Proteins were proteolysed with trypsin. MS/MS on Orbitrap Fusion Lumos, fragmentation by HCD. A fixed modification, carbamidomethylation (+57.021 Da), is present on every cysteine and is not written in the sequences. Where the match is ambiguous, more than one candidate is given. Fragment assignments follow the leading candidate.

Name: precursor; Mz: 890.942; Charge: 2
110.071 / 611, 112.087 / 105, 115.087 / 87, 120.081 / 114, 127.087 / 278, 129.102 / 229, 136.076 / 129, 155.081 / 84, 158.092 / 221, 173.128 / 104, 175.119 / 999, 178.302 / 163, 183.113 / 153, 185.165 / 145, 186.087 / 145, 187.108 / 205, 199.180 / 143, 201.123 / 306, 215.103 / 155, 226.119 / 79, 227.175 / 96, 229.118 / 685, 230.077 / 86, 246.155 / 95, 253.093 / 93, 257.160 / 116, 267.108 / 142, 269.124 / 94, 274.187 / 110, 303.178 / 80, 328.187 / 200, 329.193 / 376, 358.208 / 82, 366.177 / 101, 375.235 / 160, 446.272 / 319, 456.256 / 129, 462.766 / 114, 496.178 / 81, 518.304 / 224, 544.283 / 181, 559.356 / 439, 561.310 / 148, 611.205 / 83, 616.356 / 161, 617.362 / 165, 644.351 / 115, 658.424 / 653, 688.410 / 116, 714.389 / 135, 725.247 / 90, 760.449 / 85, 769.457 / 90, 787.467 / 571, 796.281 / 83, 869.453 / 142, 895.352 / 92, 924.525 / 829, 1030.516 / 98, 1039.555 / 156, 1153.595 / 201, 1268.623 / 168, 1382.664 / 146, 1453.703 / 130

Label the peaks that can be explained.
m/z 175.119: y1
m/z 274.187: y2
m/z 375.235: y3
m/z 446.272: y4
m/z 559.356: y5
m/z 658.424: y6
m/z 787.467: y7
m/z 924.525: y8
m/z 462.766: y8++
m/z 1039.555: y9
m/z 1153.595: y10
m/z 1268.623: y11
m/z 1382.664: y12
m/z 1453.703: y13
m/z 229.118: b2
m/z 328.187: b3
m/z 158.092: y1-NH3
m/z 257.160: y2-NH3
m/z 358.208: y3-NH3
m/z 769.457: y7-H2O
m/z 201.123: a2
m/z 186.087: internal-AN
m/z 187.108: internal-DV-CO
m/z 215.103: internal-DV
m/z 230.077: internal-NN(+0.98)
m/z 253.093: internal-DH
m/z 267.108: internal-HE
m/z 366.177: internal-HEV
m/z 496.178: internal-NDHE
m/z 110.071: imm. H
m/z 112.087: imm. R-NH3

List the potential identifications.
1) IDVANN(+0.98)NDHEVLATVR (prob. 95%)

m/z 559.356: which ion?
The ion observed at m/z 559.356 is y5. It represents the last 5 residues (LATVR), charge 1+.

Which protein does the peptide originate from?
Hemocyanin subunit 2 (A0A0U1ZZD3), residues 381 to 396.

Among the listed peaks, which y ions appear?
y1, y2, y3, y4, y5, y6, y7, y8, y9, y10, y11, y12 and y13.

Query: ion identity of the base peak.
The ion y1 accounts for m/z 175.119: the last residue (R), charge 1+.